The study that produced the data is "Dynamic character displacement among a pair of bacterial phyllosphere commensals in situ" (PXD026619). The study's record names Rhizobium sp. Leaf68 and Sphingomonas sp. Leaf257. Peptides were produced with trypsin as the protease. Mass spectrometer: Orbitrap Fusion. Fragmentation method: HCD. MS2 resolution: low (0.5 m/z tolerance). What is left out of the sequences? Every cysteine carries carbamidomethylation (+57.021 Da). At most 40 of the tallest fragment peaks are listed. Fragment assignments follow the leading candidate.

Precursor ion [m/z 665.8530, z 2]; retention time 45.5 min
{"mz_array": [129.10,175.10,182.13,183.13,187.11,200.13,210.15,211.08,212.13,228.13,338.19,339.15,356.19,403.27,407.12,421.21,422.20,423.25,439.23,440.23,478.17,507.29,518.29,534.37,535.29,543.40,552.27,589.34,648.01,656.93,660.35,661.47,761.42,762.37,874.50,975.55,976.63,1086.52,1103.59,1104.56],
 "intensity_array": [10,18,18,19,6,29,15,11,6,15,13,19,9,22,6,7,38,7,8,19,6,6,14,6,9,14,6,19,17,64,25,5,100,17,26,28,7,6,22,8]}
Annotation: y1 at 175.10, a2 at 200.13, b2-18 at 210.15, b2 at 228.13, b3-18 at 338.19, b3-17 at 339.15, b3 at 356.19, y3 at 403.27, b4-18 at 439.23, b4-17 at 440.23, y4 at 518.29, y10-18^2 at 543.40, y5 at 589.34, parent-18^2 at 656.93, y6 at 660.35, y6 M+1 at 661.47, y7 at 761.42, y7 M+1 at 762.37, y8 at 874.50, y9 at 975.55, y9 M+1 at 976.63, y10-17 at 1086.52, y10 at 1103.59, y10 M+1 at 1104.56
Sequences that fit: {"QVQTITAADLDR": 0.99}
PTMs: none | Chemical formula: C55H95N17O21 | Source protein: TonB-dependent receptor (N4G62_11875, A0ABU5LS01) | Residues: 65-76 | Neutral mass: 1329.691 Da | Residues whose order the peaks leave open: Q1-V2, L10-D11